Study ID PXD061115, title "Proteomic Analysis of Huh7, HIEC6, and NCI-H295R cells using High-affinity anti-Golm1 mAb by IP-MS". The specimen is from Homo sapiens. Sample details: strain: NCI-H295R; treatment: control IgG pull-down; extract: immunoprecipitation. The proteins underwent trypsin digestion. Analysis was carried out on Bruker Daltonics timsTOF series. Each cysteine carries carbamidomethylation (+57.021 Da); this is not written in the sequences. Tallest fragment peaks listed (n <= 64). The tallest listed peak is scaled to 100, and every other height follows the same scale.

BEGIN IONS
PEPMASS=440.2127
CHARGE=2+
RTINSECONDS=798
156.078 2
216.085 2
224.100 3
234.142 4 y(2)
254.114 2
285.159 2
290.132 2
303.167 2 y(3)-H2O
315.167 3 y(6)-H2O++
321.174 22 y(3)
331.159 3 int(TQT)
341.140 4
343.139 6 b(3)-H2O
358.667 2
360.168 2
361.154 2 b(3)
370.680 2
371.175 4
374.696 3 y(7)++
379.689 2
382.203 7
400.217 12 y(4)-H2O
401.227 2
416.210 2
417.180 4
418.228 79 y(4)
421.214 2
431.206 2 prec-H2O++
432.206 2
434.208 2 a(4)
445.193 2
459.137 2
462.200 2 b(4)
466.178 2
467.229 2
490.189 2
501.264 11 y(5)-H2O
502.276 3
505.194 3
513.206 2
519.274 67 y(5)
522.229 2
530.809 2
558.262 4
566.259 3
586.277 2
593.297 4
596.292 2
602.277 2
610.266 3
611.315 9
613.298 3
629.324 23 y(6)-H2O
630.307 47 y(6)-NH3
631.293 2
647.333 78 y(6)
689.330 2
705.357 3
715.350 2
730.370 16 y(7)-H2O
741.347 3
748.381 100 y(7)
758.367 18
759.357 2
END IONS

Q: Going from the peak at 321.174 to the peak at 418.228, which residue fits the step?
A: Gap: 97.054 | Match: proline (P) | Residue mass: 97.053

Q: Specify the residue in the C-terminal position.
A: Lysine, written K.

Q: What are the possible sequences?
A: MTQTPSSK
Probability: 99%